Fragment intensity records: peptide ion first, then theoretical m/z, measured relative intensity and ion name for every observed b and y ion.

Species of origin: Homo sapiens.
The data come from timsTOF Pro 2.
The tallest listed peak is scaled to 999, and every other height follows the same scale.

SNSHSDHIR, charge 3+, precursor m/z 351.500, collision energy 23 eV
314.1641, Intensität 379 <y5²⁺> / 382.6935, Intensität 923 <y6²⁺> / 425.2619, Intensität 757 <y3>
426.1732, Intensität 394 <b4> / 426.2096, Intensität 833 <y7²⁺> / 483.2310, Intensität 197 <y8²⁺>
540.2889, Intensität 999 <y4> / 627.3209, Intensität 363 <y5>

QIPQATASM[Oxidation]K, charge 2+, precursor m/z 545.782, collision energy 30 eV
381.1802, Intensität 651 <y3> / 452.2173, Intensität 696 <y4> / 553.2650, Intensität 225 <y5>
624.3021, Intensität 517 <y6> / 710.3832, Intensität 270 <b7> / 752.3607, Intensität 270 <y7>
797.4152, Intensität 258 <b8> / 849.4135, Intensität 999 <y8>

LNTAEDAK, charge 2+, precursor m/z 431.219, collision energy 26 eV
218.1499, Intensität 305 <y2> / 228.1343, Intensität 309 <b2> / 329.1819, Intensität 45 <b3>
333.1768, Intensität 685 <y3> / 462.2195, Intensität 448 <y4> / 533.2566, Intensität 999 <y5>
634.3043, Intensität 627 <y6> / 644.2886, Intensität 49 <b6> / 748.3472, Intensität 605 <y7>

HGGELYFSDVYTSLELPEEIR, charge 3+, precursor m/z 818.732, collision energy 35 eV
252.1091, Intensität 268 <b3> / 288.2030, Intensität 336 <y2> / 322.1741, Intensität 567 <y5²⁺>
381.1517, Intensität 194 <b4> / 402.6874, Intensität 306 <b7²⁺> / 417.2456, Intensität 179 <y3>
494.2358, Intensität 75 <b5> / 499.7795, Intensität 395 <y8²⁺> / 503.7169, Intensität 343 <b9²⁺>
546.2882, Intensität 261 <y4> / 553.2511, Intensität 410 <b10²⁺> / 593.8193, Intensität 403 <y10²⁺>
634.7828, Intensität 716 <b11²⁺> / 643.3409, Intensität 999 <y5> / 657.2991, Intensität 388 <b6>
675.3510, Intensität 350 <y11²⁺> / 685.3066, Intensität 671 <b12²⁺> / 728.8226, Intensität 522 <b13²⁺>
756.4250, Intensität 567 <y6> / 804.3675, Intensität 410 <b7> / 849.8859, Intensität 171 <b15²⁺>
885.4677, Intensität 716 <y7> / 891.3995, Intensität 201 <b8> / 899.4489, Intensität 201 <y15²⁺>
906.4280, Intensität 171 <b16²⁺> / 998.5517, Intensität 336 <y8> / 1006.4265, Intensität 291 <b9>
1085.5837, Intensität 82 <y9> / 1105.4949, Intensität 276 <b10> / 1186.6313, Intensität 447 <y10>
1268.5582, Intensität 89 <b11> / 1349.6947, Intensität 261 <y11>

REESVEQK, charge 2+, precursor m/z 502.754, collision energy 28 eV
275.1714, Intensität 276 <y2> / 404.2140, Intensität 106 <y3> / 415.1936, Intensität 478 <b3>
502.2256, Intensität 244 <b4> / 590.3144, Intensität 457 <y5> / 601.2940, Intensität 617 <b5>
730.3366, Intensität 999 <b6> / 858.3952, Intensität 298 <b7>

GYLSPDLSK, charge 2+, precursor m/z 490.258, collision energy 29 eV
221.0921, Intensität 265 <b2> / 234.1448, Intensität 224 <y2> / 334.1761, Intensität 110 <b3>
347.2289, Intensität 159 <y3> / 462.2558, Intensität 334 <y4> / 518.2609, Intensität 277 <b5>
559.3086, Intensität 999 <y5> / 646.3406, Intensität 587 <y6> / 759.4247, Intensität 408 <y7>

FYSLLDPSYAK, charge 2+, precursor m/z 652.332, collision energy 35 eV
218.1499, Intensität 134 <y2> / 311.1390, Intensität 232 <b2> / 381.2133, Intensität 163 <y3>
398.1711, Intensität 243 <b3> / 468.2453, Intensität 134 <y4> / 511.2551, Intensität 26 <b4>
565.2980, Intensität 999 <y5> / 624.3392, Intensität 61 <b5> / 680.3250, Intensität 171 <y6>
739.3661, Intensität 29 <b6> / 793.4091, Intensität 282 <y7> / 906.4931, Intensität 185 <y8>
993.5251, Intensität 214 <y9> / 1156.5885, Intensität 34 <y10>

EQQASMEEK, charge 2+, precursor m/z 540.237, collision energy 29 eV
276.1554, Intensität 333 <y2> / 405.1980, Intensität 159 <y3> / 536.2385, Intensität 729 <y4>
623.2705, Intensität 698 <y5> / 694.3076, Intensität 999 <y6> / 822.3662, Intensität 619 <y7>
950.4247, Intensität 349 <y8>

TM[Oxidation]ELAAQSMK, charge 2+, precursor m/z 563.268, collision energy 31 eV
249.0904, Intensität 323 <b2> / 278.1533, Intensität 323 <y2> / 365.1853, Intensität 122 <y3>
378.1329, Intensität 268 <b3> / 491.2170, Intensität 292 <b4> / 493.2439, Intensität 177 <y4>
562.2542, Intensität 292 <b5> / 564.2810, Intensität 707 <y5> / 633.2913, Intensität 73 <b6>
635.3181, Intensität 999 <y6> / 748.4022, Intensität 225 <y7> / 761.3498, Intensität 183 <b7>
848.3818, Intensität 67 <b8> / 877.4448, Intensität 323 <y8>

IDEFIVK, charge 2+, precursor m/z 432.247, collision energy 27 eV
246.1812, Intensität 207 <y2> / 358.1609, Intensität 135 <b3> / 359.2653, Intensität 53 <y3>
505.2293, Intensität 283 <b4> / 506.3337, Intensität 351 <y4> / 635.3763, Intensität 336 <y5>
750.4033, Intensität 999 <y6>

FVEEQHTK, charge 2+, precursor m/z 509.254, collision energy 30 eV
247.1441, Intensität 70 <b2> / 248.1605, Intensität 64 <y2> / 376.1867, Intensität 59 <b3>
385.2194, Intensität 132 <y3> / 505.2293, Intensität 19 <b4> / 513.2780, Intensität 90 <y4>
633.2878, Intensität 17 <b5> / 642.3206, Intensität 290 <y5> / 770.3468, Intensität 21 <b6>
771.3632, Intensität 999 <y6> / 870.4316, Intensität 278 <y7> / 871.3945, Intensität 10 <b7>

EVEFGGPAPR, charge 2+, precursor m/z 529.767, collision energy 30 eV
272.1717, Intensität 453 <y2> / 343.2088, Intensität 302 <y3> / 358.1609, Intensität 999 <b3>
440.2616, Intensität 164 <y4> / 497.2831, Intensität 388 <y5> / 554.3045, Intensität 460 <y6>
701.3729, Intensität 348 <y7> / 830.4155, Intensität 230 <y8>